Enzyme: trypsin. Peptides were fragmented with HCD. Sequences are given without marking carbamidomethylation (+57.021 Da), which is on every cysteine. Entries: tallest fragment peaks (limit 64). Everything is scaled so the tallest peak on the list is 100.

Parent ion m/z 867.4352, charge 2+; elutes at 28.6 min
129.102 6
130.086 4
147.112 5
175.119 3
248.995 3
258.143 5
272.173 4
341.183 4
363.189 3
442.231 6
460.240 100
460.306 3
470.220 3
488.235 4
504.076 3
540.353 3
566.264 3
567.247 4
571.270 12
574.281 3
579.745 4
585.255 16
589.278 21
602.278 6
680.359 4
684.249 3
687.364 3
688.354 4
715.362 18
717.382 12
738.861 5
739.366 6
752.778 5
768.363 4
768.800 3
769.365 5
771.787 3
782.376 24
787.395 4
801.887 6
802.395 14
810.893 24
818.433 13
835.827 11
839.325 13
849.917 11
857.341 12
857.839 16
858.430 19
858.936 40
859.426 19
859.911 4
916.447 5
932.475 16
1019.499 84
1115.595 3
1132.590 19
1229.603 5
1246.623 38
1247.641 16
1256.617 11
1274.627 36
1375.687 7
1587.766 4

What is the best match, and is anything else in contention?
IGSTENISNTKEPSEK [firm, 99%]

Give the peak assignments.
460.24 is y4; 1019.50 is y9; 1246.62 is y11; 1274.63 is b12; 810.89 is y15^2+; 782.38 is y14^2+; 589.28 is y5; 858.43 is p-H2O^2+; 1132.59 is y10; 715.36 is b7; 932.48 is y8; 585.26 is b6-NH3; 802.40 is b8; 818.43 is y7; 571.27 is y5-H2O; 717.38 is y6; 1256.62 is b12-H2O; 1375.69 is y12; 801.89 is y15-H2O^2+; 739.37 is y13^2+ 13C; 442.23 is y4-H2O; 129.10 is y1-H2O; 602.28 is b6; 738.86 is y13^2+; 1229.60 is y11-NH3; 258.14 is b3; 147.11 is y1; 916.45 is b9; 1587.77 is b15; 341.18 is b4-H2O; 488.24 is b5; 130.09 is y1-NH3; 363.19 is y3; 574.28 is a6; 470.22 is b5-H2O; 687.36 is a7